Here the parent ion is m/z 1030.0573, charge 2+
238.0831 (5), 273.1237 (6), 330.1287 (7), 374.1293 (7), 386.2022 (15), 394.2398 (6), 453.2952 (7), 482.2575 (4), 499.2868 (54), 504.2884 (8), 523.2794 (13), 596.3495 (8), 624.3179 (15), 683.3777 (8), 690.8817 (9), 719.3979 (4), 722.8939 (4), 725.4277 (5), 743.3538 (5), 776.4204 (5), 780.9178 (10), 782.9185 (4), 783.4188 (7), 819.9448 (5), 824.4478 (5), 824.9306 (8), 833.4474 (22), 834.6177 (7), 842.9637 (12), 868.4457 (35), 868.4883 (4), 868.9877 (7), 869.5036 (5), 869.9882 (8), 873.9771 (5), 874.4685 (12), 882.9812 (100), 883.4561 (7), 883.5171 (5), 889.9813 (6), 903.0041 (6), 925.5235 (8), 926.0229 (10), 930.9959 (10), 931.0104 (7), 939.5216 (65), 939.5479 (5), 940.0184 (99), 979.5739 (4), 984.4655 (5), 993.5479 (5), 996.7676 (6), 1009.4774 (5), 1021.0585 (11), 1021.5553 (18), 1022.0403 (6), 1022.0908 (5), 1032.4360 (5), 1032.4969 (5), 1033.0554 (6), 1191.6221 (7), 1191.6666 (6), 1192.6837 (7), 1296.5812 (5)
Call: LSGQLPSPSKPVPFTEVLY (confidence 0.99)
Intensity explained: 68%; Bonds covered: 11 of 18; Protein's organism: Bos taurus; Measured neutral mass: 2058.100 Da; Order taken from the database: L1-Q4, P8-S9, K10-V12, P13-F14
Fragment assignments: 394.2398 = y3 +VLY, 523.2794 = y4 +E, 624.3179 = y5 +T, 868.4457 = y7 +PF, 1192.6837 = y10 +KPV, 780.9178 = y14 2+, 386.2022 = b4, 499.2868 = b5 +L, 596.3495 = b6 +P, 683.3777 = b7 +S, 1191.6666 = b12, 833.4474 = b16 2+, 882.9812 = b17 2+ +V, 939.5216 = b18 2+ +L, 482.2575 = b5-NH3, 824.4478 = b16-H2O 2+, 824.9306 = b16-NH3 2+, 873.9771 = b17-H2O 2+, 874.4685 = b17-NH3 2+, 931.0104 = b18-NH3 2+, 1021.0585 = p-H2O 2+, 1021.5553 = p-NH3 2+, 940.0184 = b18 2+ isotope

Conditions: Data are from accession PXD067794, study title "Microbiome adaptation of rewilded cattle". Sample: Bos taurus. Sample conditions: material: feces; setting: rewilded free-ranging herd, forest and coastal foraging; extract: microbial cell protein, in-gel tryptic digest. The peptides come from proteins digested with trypsin. Mass spectrometer used: timsTOF Pro.